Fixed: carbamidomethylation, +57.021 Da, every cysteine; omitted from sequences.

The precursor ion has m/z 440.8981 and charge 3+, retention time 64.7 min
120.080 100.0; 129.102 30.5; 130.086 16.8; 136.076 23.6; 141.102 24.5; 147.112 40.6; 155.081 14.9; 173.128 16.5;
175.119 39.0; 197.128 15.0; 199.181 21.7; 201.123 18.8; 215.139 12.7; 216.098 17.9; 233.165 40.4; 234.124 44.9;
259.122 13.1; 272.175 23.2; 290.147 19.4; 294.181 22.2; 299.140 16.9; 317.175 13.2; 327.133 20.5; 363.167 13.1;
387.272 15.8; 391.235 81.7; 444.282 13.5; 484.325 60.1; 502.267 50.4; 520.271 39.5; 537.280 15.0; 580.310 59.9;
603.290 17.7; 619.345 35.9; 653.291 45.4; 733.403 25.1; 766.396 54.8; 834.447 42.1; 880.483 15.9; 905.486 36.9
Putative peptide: DRDLLEPSTFK
Chance of being right: 0.60
Close rivals: other - 0.40
Observed mass: 1319.672 Da
Fragment assignments:
147.112 y1
294.181 y2
129.102 y1-H2O
130.086 y1-NH3
120.080 F immonium

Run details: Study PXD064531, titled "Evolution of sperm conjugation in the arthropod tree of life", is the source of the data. Recorded for this sample: organism: Cuerna striata; material: spermatostyles (pooled from several males); extract: SDS-PAGE gel slice, in-gel tryptic digest; fraction: gel slice 2. Enzyme: trypsin. Spectra were acquired on Orbitrap Fusion Lumos.